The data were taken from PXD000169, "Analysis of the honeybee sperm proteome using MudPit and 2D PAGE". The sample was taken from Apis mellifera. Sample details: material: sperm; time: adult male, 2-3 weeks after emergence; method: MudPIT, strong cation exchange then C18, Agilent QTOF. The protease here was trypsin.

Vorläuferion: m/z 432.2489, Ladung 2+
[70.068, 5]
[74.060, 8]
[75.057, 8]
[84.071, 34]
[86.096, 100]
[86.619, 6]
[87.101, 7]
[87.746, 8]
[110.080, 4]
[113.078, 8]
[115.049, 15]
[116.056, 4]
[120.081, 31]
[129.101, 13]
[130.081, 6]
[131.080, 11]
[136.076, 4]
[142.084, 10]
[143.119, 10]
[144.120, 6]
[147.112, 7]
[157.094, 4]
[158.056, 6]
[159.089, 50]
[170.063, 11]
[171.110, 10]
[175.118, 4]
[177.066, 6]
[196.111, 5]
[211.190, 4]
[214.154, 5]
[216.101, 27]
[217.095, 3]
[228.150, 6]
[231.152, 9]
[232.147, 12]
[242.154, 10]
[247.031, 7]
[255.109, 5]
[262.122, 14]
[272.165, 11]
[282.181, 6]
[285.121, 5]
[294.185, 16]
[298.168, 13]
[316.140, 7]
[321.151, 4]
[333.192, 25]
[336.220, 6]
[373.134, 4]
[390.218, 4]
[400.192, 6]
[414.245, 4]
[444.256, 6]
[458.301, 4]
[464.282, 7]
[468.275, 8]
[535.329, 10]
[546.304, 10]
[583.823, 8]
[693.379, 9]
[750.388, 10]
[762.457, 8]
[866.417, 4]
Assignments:
immonium L/I	86.096
immonium F	120.081
b3	216.101
y2	294.185
y1-H2O	129.101
a2	131.080
int. GIA	242.154
y5	535.329
a1	74.060
y8	762.457
y1	147.112
immonium L/I isotope	87.101
y4	464.282
Sequence: TGGIAGLFK (prob. 90%)
PTMs: none
Chemical formula: C40H66N10O11
Calculated mass: 862.4913 Da
Precursor error: -9.3 ppm
Intensity explained: 37%
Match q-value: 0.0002
Protein's organism: Apis mellifera
Cleavage: one end was not made by the enzyme
Order not fixed by the main ion series: G6-L7